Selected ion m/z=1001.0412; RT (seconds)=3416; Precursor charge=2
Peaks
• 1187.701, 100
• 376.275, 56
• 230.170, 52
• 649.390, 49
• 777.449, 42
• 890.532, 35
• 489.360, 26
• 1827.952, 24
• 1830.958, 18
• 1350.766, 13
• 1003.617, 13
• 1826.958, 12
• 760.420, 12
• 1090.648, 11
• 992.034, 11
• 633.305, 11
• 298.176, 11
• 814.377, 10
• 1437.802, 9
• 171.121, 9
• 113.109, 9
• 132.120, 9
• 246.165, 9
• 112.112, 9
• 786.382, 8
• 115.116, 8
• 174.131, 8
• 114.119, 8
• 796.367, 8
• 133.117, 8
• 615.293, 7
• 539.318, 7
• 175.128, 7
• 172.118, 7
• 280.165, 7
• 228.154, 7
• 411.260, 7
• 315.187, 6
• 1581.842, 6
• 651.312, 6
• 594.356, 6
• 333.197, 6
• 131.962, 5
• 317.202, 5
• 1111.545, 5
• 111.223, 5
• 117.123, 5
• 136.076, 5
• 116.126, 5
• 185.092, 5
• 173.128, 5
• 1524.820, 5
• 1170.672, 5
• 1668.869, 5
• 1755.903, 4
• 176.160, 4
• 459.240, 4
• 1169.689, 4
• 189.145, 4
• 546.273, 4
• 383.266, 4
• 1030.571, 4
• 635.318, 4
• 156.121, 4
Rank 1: none found

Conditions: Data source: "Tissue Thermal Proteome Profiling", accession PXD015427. Species sampled: Rattus norvegicus. The proteins were cleaved with trypsin. Mass spectrometer: Q Exactive. Fragmentation method: HCD.